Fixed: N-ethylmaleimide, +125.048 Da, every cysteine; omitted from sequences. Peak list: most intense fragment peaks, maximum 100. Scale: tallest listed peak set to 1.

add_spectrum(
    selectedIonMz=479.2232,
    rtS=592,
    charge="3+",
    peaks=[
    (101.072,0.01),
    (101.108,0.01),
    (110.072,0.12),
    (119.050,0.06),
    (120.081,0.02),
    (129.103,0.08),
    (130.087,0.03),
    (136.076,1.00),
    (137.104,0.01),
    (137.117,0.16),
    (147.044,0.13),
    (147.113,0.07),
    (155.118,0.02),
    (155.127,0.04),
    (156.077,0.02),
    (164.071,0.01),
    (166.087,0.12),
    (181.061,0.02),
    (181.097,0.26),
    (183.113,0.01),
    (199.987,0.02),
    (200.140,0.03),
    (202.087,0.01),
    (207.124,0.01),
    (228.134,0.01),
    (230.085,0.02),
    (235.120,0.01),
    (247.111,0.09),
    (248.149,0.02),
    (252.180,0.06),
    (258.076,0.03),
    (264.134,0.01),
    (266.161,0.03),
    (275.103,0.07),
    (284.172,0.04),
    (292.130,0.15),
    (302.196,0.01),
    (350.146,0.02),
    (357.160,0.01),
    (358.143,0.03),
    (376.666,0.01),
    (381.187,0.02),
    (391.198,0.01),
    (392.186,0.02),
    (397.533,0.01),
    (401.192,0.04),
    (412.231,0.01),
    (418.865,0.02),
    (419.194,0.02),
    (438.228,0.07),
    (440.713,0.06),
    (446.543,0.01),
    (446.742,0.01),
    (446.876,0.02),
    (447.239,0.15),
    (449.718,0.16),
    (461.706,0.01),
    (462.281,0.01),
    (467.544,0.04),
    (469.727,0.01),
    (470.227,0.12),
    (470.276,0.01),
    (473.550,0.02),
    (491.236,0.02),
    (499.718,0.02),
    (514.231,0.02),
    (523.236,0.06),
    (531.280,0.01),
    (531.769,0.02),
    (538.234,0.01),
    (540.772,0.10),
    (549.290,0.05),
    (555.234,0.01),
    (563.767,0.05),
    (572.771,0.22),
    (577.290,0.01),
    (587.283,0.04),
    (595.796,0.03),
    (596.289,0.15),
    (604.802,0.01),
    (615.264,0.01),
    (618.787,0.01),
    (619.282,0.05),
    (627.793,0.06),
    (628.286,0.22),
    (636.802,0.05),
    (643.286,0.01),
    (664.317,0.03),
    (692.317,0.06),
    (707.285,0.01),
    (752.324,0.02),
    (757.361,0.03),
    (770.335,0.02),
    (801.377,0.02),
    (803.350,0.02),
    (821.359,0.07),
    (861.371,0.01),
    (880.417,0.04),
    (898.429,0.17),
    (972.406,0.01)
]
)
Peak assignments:
mz,ion
101.072,immonium Q
101.108,immonium K
110.072,immonium H
129.103,y(1)-H2O+
130.087,y(1)-NH3+
136.076,immonium Y
147.113,y(1)+
200.140,int. QV-CO
207.124,int. PH-CO
228.134,int. QV
235.120,int. PH
247.111,int. VM(+15.99)
264.134,a(2)+
266.161,y(2)-H2O+
275.103,b(2)-NH3+
284.172,y(2)+
292.130,b(2)+
350.146,int. PHD
391.198,b(3)+
392.186,y(6)-H2O++
401.192,y(6)++
412.231,y(3)+
440.713,y(7)-H2O++
449.718,y(7)++
473.550,precursor-NH3+++
491.236,y(8)-CH4SO++
514.231,y(8)-H2O++
523.236,y(8)++
531.280,y(4)-H2O+
538.234,b(4)+
540.772,y(9)-CH4SO++
549.290,y(4)+
563.767,y(9)-H2O++
572.771,y(9)++
604.802,y(10)-CH4SO++
615.264,int. PHDHQ
627.793,y(10)-H2O++
628.286,y(10)-NH3++
636.802,y(10)++
664.317,y(5)+
752.324,int. PHDHQH
801.377,y(6)+
880.417,y(7)-H2O+
898.429,y(7)+
Ranked matches:
1. YQVM(+15.99)PHDHQHK, 99%
PTMs: oxidation on M4
Elemental formula: C62H90N20O18S
Theoretical neutral mass: 1434.6463 Da
Intensity explained: 60%
Bonds covered: 10 of 10
Protein: Multifunctional fusion protein (P5CDh1, Q8T3P0)
Measured neutral mass: 1434.648 Da
Order taken from the database: none

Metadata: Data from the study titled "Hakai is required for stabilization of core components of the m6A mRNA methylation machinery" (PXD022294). Taxon: Drosophila melanogaster. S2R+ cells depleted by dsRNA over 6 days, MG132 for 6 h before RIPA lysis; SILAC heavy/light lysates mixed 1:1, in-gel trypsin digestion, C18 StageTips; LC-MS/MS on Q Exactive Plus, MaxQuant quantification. Sample conditions: strain: S2R+; material: cells; silac mix: Hakai knockdown (heavy) vs lacZ control knockdown (light), forward. Digestion of the proteins employed trypsin. The peptide ions were fragmented by HCD; the mass spectrometer was Q Exactive Plus.